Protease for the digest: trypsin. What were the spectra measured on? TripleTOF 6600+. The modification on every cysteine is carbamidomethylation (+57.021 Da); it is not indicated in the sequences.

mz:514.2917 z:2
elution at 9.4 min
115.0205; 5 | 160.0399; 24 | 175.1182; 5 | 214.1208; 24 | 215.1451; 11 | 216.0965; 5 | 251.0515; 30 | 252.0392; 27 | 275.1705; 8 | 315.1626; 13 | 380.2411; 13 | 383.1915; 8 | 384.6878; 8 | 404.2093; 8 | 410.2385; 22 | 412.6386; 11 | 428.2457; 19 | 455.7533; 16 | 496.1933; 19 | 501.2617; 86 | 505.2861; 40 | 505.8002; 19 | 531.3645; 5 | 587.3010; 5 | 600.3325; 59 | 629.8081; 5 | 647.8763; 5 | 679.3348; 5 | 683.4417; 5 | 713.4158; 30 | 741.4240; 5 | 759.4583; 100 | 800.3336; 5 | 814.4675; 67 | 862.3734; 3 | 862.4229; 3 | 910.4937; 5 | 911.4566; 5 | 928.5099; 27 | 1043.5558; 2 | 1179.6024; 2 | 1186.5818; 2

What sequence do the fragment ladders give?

The neutral mass calculated from the precursor m/z 514.2917 and charge 2+ is 1026.569 Da.

y series, C-terminal residue first, counted from water plus a proton (19.018):
y2 275.1705: +256.1527 = a gap that fits K + Q (order open)
y3 404.2093: +129.0388 = E
y4 501.2617: +97.0524 = P
y5 600.3325: +99.0708 = V
y6 713.4158: +113.0833 = L/I
y7 814.4675: +101.0517 = T
y8 928.5099: +114.0424 = N
From the last y ion to the whole peptide (MH+): 99.07 = V

b fragments, read from the N-terminus, starting with one proton (1.007):
b2 214.1208: +213.1135 = a gap that fits G + R, or N + V (order open)
b3 315.1626: +101.0418 = T
b4 428.2457: +113.0831 = L/I

That gives VNTLVPE{256.1527}; these steps do not settle the rest. L stands for leucine or isoleucine, which have the same mass.

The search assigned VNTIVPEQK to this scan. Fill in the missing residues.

QK accounts for the 256.1527 gap (calc. 256.154).
The whole peptide comes to 1026.571 Da, against 1026.569 measured.

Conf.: very strong, 99%
What each peak is: 214.1208 = b2 | 216.0965 = int(NT) | 275.1705 = y2 | 315.1626 = b3 | 404.2093 = y3 | 410.2385 = b4-H2O | 428.2457 = b4 | 455.7533 = y8-H2O²⁺ | 501.2617 = y4 | 505.2861 = prec-H2O²⁺ | 600.3325 = y5 | 713.4158 = y6 | 814.4675 = y7 | 910.4937 = y8-H2O | 928.5099 = y8